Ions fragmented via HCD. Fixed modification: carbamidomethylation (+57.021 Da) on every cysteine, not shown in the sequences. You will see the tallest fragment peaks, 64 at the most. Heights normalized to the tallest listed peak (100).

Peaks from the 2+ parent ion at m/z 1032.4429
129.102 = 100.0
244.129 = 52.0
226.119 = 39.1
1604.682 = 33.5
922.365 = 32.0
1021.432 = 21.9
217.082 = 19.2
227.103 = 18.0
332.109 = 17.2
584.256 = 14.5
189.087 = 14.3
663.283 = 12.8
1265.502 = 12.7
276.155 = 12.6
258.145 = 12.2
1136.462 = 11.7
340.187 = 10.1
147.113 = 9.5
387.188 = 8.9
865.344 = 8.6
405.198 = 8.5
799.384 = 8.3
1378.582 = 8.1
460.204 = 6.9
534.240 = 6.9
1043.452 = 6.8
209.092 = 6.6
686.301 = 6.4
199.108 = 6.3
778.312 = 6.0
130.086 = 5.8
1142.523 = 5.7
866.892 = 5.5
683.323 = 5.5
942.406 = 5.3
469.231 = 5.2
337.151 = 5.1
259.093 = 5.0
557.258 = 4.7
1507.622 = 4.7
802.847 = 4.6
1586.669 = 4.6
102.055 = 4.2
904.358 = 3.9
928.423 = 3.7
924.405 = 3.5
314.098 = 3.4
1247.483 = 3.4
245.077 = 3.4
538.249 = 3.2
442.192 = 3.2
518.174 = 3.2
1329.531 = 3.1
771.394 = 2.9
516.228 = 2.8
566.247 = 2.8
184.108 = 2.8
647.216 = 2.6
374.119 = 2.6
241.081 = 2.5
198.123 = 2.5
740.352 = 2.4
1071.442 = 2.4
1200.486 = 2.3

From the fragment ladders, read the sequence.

Neutral precursor mass: 2062.871 Da, from m/z 1032.4429 at charge 2+.

y series, C-terminal end first, starting from the mass of water plus a proton (19.018):
y1 147.113: +128.095 = K
y2 276.155: +129.042 = E
y3 405.198: +129.043 = E
y4 534.240: +129.042 = E
y5 663.283: +129.043 = E
y6 778.312: +115.029 = D
y7 865.344: +87.032 = S
y8 922.365: +57.021 = G
y9 1021.432: +99.067 = V
y10 1136.462: +115.030 = D
y11 1265.502: +129.040 = E
y12 1378.582: +113.080 = L/I
y13 1507.622: +129.040 = E
y14 1604.682: +97.060 = P
From the end of the y ladder to the whole peptide (MH+): 459.20 = unidentified residues

b series, read from the N-terminus, beginning at a proton (1.007):
b2 217.082: +216.075 = a gap (could be D + T, or E + S, in either order)
b3 332.109: +115.027 = D
b4 460.204: +128.095 = K
b5 557.258: +97.054 = P
b6 686.301: +129.043 = E
b7 799.384: +113.083 = L/I
b8 928.423: +129.039 = E
b9 1043.452: +115.029 = D
b10 1142.523: +99.071 = V

Sequence with mass gaps: [gap 216.075]DKPELEDVGSDEEEEK. Any L could be I.

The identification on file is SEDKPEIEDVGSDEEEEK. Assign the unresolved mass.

SE weighs 216.075, for the gap of 216.075.
Total: 2062.870 Da calculated, 2062.871 Da from the precursor.

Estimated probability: 99%
Peak assignments: 129.102 = y1-H2O, 244.129 = DK internal, 1604.682 = y14, 922.365 = y8, 1021.432 = y9, 217.082 = b2, 227.103 = PE internal, 332.109 = b3, 584.256 = PEIED internal, 189.087 = a2, 663.283 = y5, 1265.502 = y11, 276.155 = y2, 258.145 = y2-H2O, 1136.462 = y10, 340.187 = PEI internal, 147.113 = y1, 387.188 = y3-H2O, 865.344 = y7, 405.198 = y3, 799.384 = b7, 1378.582 = y12, 460.204 = b4, 534.240 = y4, 1043.452 = b9, 209.092 = PE-H2O internal, 686.301 = b6, 199.108 = PE-CO internal, 778.312 = y6, 130.086 = y1-NH3, 1142.523 = b10, 866.892 = y15 2+, 683.323 = PEIEDV internal, 469.231 = PEIE internal, 259.093 = EE internal, 557.258 = b5, 1507.622 = y13, 802.847 = y14 2+, 1586.669 = y14-H2O, 102.055 = Imm-E, 904.358 = y8-H2O, 928.423 = b8, 924.405 = y16 2+, 314.098 = b3-H2O, 1247.483 = y11-H2O, 245.077 = ED internal, 442.192 = b4-H2O, 771.394 = a7, 516.228 = y4-H2O, 374.119 = DEE internal, 241.081 = EE-H2O internal